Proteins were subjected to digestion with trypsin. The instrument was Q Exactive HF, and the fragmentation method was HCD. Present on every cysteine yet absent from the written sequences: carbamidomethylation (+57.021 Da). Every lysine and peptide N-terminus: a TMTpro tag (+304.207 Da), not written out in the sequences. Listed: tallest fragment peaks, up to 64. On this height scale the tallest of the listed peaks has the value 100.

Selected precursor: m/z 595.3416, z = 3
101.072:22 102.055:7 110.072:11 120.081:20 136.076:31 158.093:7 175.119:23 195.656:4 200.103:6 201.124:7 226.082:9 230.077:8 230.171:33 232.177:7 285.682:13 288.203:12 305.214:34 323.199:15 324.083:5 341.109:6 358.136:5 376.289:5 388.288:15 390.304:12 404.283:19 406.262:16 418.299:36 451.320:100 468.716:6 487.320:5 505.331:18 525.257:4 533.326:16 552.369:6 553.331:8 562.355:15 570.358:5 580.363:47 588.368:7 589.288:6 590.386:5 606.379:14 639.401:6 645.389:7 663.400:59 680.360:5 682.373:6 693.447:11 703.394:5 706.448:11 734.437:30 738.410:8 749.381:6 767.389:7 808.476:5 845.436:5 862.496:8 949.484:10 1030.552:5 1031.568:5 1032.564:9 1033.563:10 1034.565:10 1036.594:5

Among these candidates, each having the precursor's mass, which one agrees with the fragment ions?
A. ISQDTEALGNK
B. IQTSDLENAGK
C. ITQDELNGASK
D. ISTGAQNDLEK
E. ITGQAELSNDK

Option D, ISTGAQNDLEK. Ion matches (b and y): 4 for A, 3 for B, 2 for C, 10 for D and 2 for E.

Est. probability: 99%
Peak assignments: y1 at 451.320; y2 at 580.363; y3 at 693.447; y4 at 808.476; b1 at 418.299; b2 at 505.331; b3 at 606.379; b4 at 663.400; b5 at 734.437; b6 at 862.496; y2-H2O at 562.355; y6-H2O at 1032.564; b2-H2O at 487.320; b3-H2O at 588.368; b4-H2O at 645.389; a1 at 390.304; internal-AQ at 200.103; internal-ND at 230.077; internal-QND at 358.136; imm. Q at 101.072; imm. E at 102.055; whole tag at 305.214; y6-H2O 13C at 1033.563; y6-H2O 13C2 at 1034.565